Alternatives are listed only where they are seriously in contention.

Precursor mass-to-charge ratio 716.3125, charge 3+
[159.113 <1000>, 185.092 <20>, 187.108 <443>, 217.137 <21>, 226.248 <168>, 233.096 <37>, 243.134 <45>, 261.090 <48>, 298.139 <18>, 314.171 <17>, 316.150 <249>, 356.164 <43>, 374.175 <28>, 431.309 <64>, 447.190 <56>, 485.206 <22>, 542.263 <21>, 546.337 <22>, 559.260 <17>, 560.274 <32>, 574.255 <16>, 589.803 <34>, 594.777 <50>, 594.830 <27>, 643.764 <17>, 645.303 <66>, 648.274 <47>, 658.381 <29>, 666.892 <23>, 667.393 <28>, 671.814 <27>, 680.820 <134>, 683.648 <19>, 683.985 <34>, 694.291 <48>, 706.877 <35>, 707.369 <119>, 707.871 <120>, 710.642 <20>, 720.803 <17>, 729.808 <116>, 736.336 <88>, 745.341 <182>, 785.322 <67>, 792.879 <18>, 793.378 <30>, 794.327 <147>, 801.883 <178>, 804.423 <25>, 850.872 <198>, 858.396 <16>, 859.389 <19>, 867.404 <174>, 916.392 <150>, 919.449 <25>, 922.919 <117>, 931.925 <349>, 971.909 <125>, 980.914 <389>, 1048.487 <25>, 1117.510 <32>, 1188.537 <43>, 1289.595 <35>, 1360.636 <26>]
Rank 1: SVEMLEATAS[Phospho]EDEEDRKK (almost certain, 99%)
Modifications: phosphorylation on S10
Chemical formula: C83H140N23O39PS
Error: +0.9 ppm
Cleavages seen: 12 of 17
Protein match: Protein PLASTID MOVEMENT IMPAIRED 1-RELATED 1 (PMIR1, F4K5K6)
Observed mass: 2145.916 Da
Order not fixed by the main ion series: S1-V2, A9-S10, R16-K18
Matched peaks:
431.31,y3
546.34,y4
804.42,y6
919.45,y7
1048.49,y8
643.76,y10 2+
694.29,y11 2+
729.81,y12 2+
794.33,y13 2+
850.87,y14 2+
916.39,y15 2+
980.91,y16 2+
187.11,b2
316.15,b3
447.19,b4
560.27,b5
1117.51,y9-H3PO4
559.26,y9-H3PO4 2+
594.78,y10-H3PO4 2+
1289.60,y11-H3PO4
645.30,y11-H3PO4 2+
1360.64,y12-H3PO4
680.82,y12-H3PO4 2+
720.80,y12-H2O 2+
745.34,y13-H3PO4 2+
785.32,y13-H2O 2+
801.88,y14-H3PO4 2+
867.40,y15-H3PO4 2+
931.93,y16-H3PO4 2+
971.91,y16-H2O 2+
298.14,b3-H2O
542.26,b5-H2O
159.11,a2
683.65,prec-H3PO4 3+
710.64,prec-NH3 3+
233.10,internal-EM-CO
243.13,internal-LE
261.09,internal-EM
314.17,internal-LEA
356.16,internal-EML-H2O
374.18,internal-EML
683.99,prec-H3PO4 3+ isotope

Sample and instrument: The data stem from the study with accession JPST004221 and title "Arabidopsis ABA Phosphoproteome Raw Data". organism=Arabidopsis thaliana. Conditions of this sample: strain: Col-0; genotype: wild type; material: root; treatment: abscisic acid (ABA); dose: 50 µM; time: 0 min; extract: phosphopeptide enrichment (HAMMOC). Protease: trypsin. Instrument: Q Exactive; fragmentation: HCD.